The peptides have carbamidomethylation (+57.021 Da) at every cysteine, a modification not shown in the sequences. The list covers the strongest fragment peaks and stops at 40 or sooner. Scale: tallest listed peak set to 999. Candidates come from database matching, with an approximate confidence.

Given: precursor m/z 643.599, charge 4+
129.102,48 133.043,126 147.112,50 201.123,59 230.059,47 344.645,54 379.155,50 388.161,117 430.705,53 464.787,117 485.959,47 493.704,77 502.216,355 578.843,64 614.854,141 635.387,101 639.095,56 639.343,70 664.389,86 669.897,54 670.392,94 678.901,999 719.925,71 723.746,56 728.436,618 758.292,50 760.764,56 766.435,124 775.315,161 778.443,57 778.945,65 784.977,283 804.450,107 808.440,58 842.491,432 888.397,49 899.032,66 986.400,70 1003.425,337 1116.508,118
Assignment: CNQRESLDLVSLIDREGRALVK
Chance of being right: 0.99
Molecular formula: C107H187N35O36S; Monoisotopic mass: 2570.3599 Da; Bond coverage: 13 of 21; From protein: E3 ubiquitin-protein ligase (LOC113500132, A0A7E5W7Z3); Location: 277-298; Organism: Trichoplusia ni; Observed mass: 2570.367 Da
Fragment assignments:
129.102,48[y1-H2O] 133.043,126[a1] 147.112,50[y1] 201.123,59[int(SL)] 230.059,47[n/a] 344.645,54[b5 2+] 379.155,50[b6-H2O 2+] 388.161,117[b6 2+] 430.705,53[n/a] 464.787,117[y8 2+] 485.959,47[y13 3+] 493.704,77[b8-NH3 2+] 502.216,355[b8 2+] 578.843,64[y10 2+] 614.854,141[n/a] 635.387,101[y11 2+] 639.095,56[prec-H2O 4+] 639.343,70[prec-NH3 4+] 664.389,86[n/a] 669.897,54[y12-H2O 2+] 670.392,94[y12-NH3 2+] 678.901,999[y12 2+] 719.925,71[y13-NH3 2+] 723.746,56[y19 3+] 728.436,618[y13 2+] 758.292,50[b6-NH3] 760.764,56[n/a] 766.435,124[y20 3+] 775.315,161[b6] 778.443,57[n/a] 778.945,65[n/a] 784.977,283[y14 2+] 804.450,107[y21 3+] 808.440,58[n/a] 842.491,432[y15 2+] 888.397,49[b7] 899.032,66[y16 2+] 986.400,70[b8-NH3] 1003.425,337[b8] 1116.508,118[b9]

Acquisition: Sample from Trichoplusia ni. Recorded for this sample: strain: High Five cells; material: purified recombinant human UBR4/KCMF1/CALM1 complex with copurified insect proteins; extract: HisTrap affinity and size-exclusion purification. Digested with trypsin. Fragment spectra were generated by HCD and measured on Orbitrap Exploris 480.